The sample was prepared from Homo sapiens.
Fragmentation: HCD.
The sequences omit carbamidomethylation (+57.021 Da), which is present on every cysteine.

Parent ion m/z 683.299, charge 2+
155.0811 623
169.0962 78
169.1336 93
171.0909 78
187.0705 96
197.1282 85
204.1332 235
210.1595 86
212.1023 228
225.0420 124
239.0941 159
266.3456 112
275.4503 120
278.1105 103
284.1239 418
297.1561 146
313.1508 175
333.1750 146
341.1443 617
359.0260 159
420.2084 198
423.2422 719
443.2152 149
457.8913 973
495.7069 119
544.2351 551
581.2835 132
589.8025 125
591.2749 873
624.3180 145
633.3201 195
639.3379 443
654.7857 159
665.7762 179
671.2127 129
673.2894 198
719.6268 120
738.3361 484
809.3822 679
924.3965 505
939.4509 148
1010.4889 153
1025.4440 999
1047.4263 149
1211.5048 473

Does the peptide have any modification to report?
No, nothing to report.

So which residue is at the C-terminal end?
That is lysine (K).

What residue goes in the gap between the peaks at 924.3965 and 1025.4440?
Gap: 101.0475 | Match: threonine (T) | Residue mass: 101.0477

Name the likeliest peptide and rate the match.
GPGETDAFGNSEGK
Reliability: 99%

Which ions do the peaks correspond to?
1025.4440 (y10), 591.2749 (y6), 809.3822 (y8), 155.0811 (b2), 341.1443 (b4), 924.3965 (y9), 738.3361 (y7), 1211.5048 (y12), 284.1239 (PGE internal), 204.1332 (y2), 212.1023 (b3), 420.2084 (y4), 313.1508 (a4), 654.7857 (y13++), 333.1750 (y3), 187.0705 (GE internal)

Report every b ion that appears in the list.
b2, b3 and b4.

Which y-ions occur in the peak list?
y2, y3, y4, y6, y7, y8, y9, y10, y12 and y13.

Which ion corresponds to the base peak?
The ion at m/z 1025.4440 is y10, corresponding to the last 10 residues (TDAFGNSEGK), charge 1+.